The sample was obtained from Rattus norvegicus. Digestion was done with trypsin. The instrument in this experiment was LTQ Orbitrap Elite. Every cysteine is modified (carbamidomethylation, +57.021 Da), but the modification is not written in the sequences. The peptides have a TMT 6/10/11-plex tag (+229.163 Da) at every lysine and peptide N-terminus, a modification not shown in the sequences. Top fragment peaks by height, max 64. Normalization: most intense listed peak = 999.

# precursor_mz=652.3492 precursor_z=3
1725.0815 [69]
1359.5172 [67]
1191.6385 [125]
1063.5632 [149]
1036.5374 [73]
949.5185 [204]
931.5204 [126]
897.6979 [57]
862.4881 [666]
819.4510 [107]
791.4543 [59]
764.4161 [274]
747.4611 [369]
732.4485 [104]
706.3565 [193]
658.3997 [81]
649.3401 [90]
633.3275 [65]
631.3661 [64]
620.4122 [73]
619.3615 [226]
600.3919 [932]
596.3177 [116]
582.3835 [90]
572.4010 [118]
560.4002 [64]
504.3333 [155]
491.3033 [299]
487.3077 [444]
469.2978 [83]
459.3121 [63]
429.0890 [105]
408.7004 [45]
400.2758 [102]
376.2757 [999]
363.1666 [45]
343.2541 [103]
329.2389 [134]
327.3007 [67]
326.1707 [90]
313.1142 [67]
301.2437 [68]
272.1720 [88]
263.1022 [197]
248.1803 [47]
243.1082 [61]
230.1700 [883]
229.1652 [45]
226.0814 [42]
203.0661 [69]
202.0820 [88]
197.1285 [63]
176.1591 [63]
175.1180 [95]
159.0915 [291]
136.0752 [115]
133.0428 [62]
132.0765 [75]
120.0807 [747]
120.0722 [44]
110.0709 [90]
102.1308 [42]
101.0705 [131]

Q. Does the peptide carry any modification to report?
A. No modifications to list.

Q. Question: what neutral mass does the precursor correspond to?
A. Multiplying (m/z − 1.00728) by 3 gives a neutral mass of 1954.026 Da.

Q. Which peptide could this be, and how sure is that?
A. VASLFDSNQICDK (99%)

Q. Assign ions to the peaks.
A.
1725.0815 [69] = unknown
1359.5172 [67] = unknown
1191.6385 [125] = unknown
1063.5632 [149] = b8
1036.5374 [73] = unknown
949.5185 [204] = b7
931.5204 [126] = unknown
897.6979 [57] = unknown
862.4881 [666] = b6
819.4510 [107] = unknown
791.4543 [59] = unknown
764.4161 [274] = y4
747.4611 [369] = b5
732.4485 [104] = unknown
706.3565 [193] = unknown
658.3997 [81] = unknown
649.3401 [90] = unknown
633.3275 [65] = y3-H2O
631.3661 [64] = unknown
620.4122 [73] = unknown
619.3615 [226] = unknown
600.3919 [932] = b4
596.3177 [116] = unknown
582.3835 [90] = b4-H2O
572.4010 [118] = a4
560.4002 [64] = unknown
504.3333 [155] = unknown
491.3033 [299] = y2
487.3077 [444] = b3
469.2978 [83] = b3-H2O
459.3121 [63] = a3
429.0890 [105] = unknown
408.7004 [45] = unknown
400.2758 [102] = b2
376.2757 [999] = y1
363.1666 [45] = unknown
343.2541 [103] = unknown
329.2389 [134] = b1
327.3007 [67] = unknown
326.1707 [90] = y3 2+
313.1142 [67] = unknown
301.2437 [68] = a1
272.1720 [88] = unknown
263.1022 [197] = internal FD
248.1803 [47] = unknown
243.1082 [61] = internal NQ
230.1700 [883] = whole tag
229.1652 [45] = unknown
226.0814 [42] = unknown
203.0661 [69] = internal DS
202.0820 [88] = internal SN
197.1285 [63] = unknown
176.1591 [63] = unknown
175.1180 [95] = unknown
159.0915 [291] = unknown
136.0752 [115] = unknown
133.0428 [62] = imm C(cam)
132.0765 [75] = unknown
120.0807 [747] = imm F
120.0722 [44] = unknown
110.0709 [90] = unknown
102.1308 [42] = unknown
101.0705 [131] = imm Q

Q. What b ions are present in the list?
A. b1, b2, b3, b4, b5, b6, b7 and b8.

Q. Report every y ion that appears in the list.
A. y1, y2, y3 and y4.